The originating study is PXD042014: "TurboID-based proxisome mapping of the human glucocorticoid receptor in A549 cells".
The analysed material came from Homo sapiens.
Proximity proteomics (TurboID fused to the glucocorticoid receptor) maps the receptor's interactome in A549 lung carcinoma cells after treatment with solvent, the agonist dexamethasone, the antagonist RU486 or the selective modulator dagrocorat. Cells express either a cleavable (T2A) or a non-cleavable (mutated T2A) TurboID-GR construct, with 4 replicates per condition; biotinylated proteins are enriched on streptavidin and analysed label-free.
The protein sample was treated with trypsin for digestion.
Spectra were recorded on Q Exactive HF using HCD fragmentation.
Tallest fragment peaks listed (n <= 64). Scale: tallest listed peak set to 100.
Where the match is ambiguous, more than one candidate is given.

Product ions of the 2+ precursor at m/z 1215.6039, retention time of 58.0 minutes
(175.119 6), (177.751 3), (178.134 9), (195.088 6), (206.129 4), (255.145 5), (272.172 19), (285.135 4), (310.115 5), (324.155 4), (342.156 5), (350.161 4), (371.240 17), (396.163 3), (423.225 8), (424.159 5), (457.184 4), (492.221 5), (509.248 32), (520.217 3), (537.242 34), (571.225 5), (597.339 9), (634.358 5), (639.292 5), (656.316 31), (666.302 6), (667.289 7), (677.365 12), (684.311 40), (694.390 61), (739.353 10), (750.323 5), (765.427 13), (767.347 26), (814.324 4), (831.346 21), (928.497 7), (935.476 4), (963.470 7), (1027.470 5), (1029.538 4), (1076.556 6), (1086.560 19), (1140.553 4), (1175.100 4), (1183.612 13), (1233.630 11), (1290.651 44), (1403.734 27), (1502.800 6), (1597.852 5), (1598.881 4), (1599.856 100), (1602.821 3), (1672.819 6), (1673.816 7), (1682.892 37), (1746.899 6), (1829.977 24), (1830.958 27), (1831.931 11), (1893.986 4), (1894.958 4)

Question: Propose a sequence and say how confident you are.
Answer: LNDGHFM[Oxidation]PVLGFGTYAPPEVPR (99%)

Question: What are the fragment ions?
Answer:
175.119  y1
272.172  y2
371.240  y3
597.339  y5
694.390  y6
765.427  y7
928.497  y8
1029.538  y9
1086.560  y10
1233.630  y11
1290.651  y12
1403.734  y13
1502.800  y14
1599.856  y15
1746.899  y16
537.242  b5
684.311  b6
831.346  b7
1027.470  b9
1140.553  b10
255.145  y2-NH3
677.365  y6-NH3
1682.892  y16-CH4SO
520.217  b5-NH3
666.302  b6-H2O
667.289  b6-NH3
767.347  b7-CH4SO
814.324  b7-NH3
963.470  b9-CH4SO
1076.556  b10-CH4SO
1672.819  b16-CH4SO
509.248  a5
656.316  a6
195.088  int(GH)
285.135  int(HF)
310.115  int(DGH)
324.155  int(PPE)
342.156  int(GHF)
423.225  int(PPEV)
424.159  int(NDGH)
457.184  int(DGHF)
1673.816  b16-CH4SO 13C

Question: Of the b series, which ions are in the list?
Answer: b5, b6, b7, b9 and b10.

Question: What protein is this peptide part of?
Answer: Aldo-keto reductase family 1 member C3 (AKR1C3, P42330), residues 10 to 31; the same sequence is also encoded elsewhere (other genes: 1).

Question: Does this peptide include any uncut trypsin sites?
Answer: It has none.